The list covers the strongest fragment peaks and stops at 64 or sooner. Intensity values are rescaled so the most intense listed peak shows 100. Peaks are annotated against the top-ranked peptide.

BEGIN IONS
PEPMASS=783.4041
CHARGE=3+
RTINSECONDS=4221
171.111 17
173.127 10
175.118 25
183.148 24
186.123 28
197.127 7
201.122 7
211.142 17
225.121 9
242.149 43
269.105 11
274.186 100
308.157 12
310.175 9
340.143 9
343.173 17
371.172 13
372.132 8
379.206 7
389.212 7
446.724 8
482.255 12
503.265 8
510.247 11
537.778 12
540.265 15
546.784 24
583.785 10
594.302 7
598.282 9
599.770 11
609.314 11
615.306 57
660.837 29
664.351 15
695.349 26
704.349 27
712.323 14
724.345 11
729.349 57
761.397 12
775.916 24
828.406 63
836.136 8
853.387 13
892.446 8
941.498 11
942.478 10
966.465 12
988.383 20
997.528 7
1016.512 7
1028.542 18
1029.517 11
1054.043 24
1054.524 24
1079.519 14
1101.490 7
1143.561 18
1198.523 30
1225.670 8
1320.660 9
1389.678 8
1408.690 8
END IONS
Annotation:
  175.12 y1 +R
  274.19 y2 +V
  389.21 y3 +D
  615.31 y5 +PE
  308.16 y5 2+
  729.35 y6 +N
  828.41 y7 +V
  941.50 y8 +L
  1028.54 y9 +S
  1143.56 y10 +D
  1054.04 y18 2+
  242.15 b2 +IQ
  379.21 b3 +H
  664.35 b5 +ER
  761.40 b6 +P
  892.45 b7 +M
  446.72 b7 2+
  503.27 b8 2+ +L
  546.78 b9 2+ +S
  1320.66 b11 +LD
  660.84 b11 2+
  704.35 b12 2+ +S
  598.28 y5-NH3
  712.32 y6-NH3
  225.12 b2-NH3
  537.78 b9-H2O 2+
  1389.68 b12-H2O
  695.35 b12-H2O 2+
  173.13 internal LS-CO
  201.12 internal LS
Matches:
  IQHERPMLSLDSLVNPEDVR [firm, 99%]
Modified residues: none
Formula: C100H166N30O33S
Calculated mass: 2347.1954 Da
Matched intensity: 60%
Bond coverage: 16 of 19
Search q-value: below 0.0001
Organism: Nitrospira moscoviensis
Residues whose order the peaks leave open: I1-Q2, E4-R5, P16-E17
Apparently also in the isolation window: GLAMHVDELGKPLC(cam)PC(cam)NFYK (3+), giving b2 171.11, y2 310.18, b5 510.25, b6 609.31, b7 724.35, b8 853.39, b9 966.47

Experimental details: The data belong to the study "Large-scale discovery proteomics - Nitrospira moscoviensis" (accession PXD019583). Species sampled: Nitrospira moscoviensis. The proteins underwent trypsin digestion. MS used: Q Exactive.